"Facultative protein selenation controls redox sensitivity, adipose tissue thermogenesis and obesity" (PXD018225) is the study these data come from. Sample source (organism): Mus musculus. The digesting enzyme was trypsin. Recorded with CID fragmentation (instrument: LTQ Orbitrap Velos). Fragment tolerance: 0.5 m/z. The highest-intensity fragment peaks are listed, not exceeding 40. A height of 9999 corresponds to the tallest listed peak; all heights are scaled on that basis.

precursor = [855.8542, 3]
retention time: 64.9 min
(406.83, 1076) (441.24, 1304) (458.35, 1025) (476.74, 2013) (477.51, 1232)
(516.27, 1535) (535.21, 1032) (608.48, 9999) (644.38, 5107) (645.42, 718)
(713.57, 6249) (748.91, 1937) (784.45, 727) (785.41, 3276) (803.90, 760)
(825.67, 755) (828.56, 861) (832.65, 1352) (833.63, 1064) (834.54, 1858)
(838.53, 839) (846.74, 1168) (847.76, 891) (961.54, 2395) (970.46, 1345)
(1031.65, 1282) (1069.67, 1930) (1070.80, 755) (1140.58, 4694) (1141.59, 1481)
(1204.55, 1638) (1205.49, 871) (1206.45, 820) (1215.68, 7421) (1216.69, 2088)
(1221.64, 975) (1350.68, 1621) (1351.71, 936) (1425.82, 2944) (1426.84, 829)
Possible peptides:
* (tmt)-GPFLPASAVAPIPSPSNK(tmt)K(tmt), 90%
Chemical formula: C111[13C]12H200N25[15N]3O30; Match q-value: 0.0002; Protein's organism: Mus musculus
What each peak is: b6²⁺ 406.83, y5²⁺ 516.27, b9²⁺ 535.21, y7²⁺ 608.48, b4 644.38, b4+i 645.42, y9²⁺ 713.57, y10²⁺ 748.91, a6 784.45, y12-NH3²⁺ 825.67, y15²⁺ 961.54, b8 970.46, y5 1031.65, b9 1069.67, b9+i 1070.80, b10 or y18²⁺ 1140.58, y7 1215.68, y7+i 1216.69, b12 1350.68, b12+i 1351.71, y9 1425.82, y9+i 1426.84